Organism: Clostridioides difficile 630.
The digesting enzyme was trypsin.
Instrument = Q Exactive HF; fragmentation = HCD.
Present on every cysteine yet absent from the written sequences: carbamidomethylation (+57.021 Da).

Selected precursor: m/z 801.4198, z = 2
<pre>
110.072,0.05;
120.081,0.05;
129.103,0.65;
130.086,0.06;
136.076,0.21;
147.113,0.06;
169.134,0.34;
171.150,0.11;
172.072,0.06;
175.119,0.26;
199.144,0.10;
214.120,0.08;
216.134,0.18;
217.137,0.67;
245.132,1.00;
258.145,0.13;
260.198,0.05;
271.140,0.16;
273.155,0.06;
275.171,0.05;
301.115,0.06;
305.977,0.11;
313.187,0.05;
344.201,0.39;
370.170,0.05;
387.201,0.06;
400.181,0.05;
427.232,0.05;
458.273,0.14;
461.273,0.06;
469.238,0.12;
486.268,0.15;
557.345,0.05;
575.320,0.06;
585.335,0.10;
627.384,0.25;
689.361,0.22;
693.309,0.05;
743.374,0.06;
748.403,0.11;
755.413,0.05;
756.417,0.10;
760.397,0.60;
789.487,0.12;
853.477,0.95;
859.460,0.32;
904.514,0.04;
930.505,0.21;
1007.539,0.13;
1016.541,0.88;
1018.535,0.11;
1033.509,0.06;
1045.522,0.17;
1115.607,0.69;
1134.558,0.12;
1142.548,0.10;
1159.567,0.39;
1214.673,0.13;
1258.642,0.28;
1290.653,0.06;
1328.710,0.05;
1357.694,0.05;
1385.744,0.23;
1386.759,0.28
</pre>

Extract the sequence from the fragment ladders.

A precursor at m/z 801.4198 with charge 2+ means a neutral mass of 1600.825 Da.

y ions read from the C-terminal end; the starting point is water plus a proton (19.018):
y1 147.113: +128.095 = K
y2 275.171: +128.058 = Q
y4 461.273: +186.102 = a gap that may be S + V (this step gives no order)
y5 575.320: +114.047 = N
y6 689.361: +114.041 = N
y7 760.397: +71.036 = A
y8 859.460: +99.063 = V
y9 930.505: +71.045 = A
y10 1045.522: +115.017 = D
y11 1159.567: +114.045 = N
y12 1258.642: +99.075 = V
y13 1357.694: +99.052 = V
From: last y ion; to: whole peptide (MH+); difference: 244.14 = a gap that may be F + P, or L/I + M (this step gives no order)

b ladder, starting at 1.007 for a proton, read from the N-terminus:
b2 245.132: +244.125 = a gap that may be F + P, or L/I + M (this step gives no order)
b3 344.201: +99.069 = V
b? 743.374: +399.173 = a gap, not read here

Partial sequence: (244.125 Da)VVNDAVANN(186.102 Da)QK.

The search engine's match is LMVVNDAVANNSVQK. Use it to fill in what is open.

LM weighs 244.125, for the gap of 244.125.
SV weighs 186.100, for the gap of 186.102.
Peptide mass: 1600.824 Da (calculated).

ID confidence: near certain, 99%
Interpreted peaks:
y1-H2O 129.103
y1-NH3 130.086
y1 147.113
a2 217.137
b2 245.132
y2-NH3 258.145
y2 275.171
internal NDA 301.115
internal VVN 313.187
b3 344.201
internal VNDA 400.181
y4 461.273
y5 575.320
y6 689.361
b7 743.374
y7 760.397
y8 859.460
y9 930.505
y10 1045.522
y11-NH3 1142.548
y11 1159.567
y12 1258.642
y13 1357.694
Likely also present: SKGNVVYPEPIIER/2 at m/z 800.94, with y1 175.119, b2 216.134, b3 273.155, b4 387.201, b5 486.268, b6 585.335, y5 627.384, b7 748.403, y7 853.477, y8 1016.541, y9 1115.607, y10 1214.673, y12 1385.744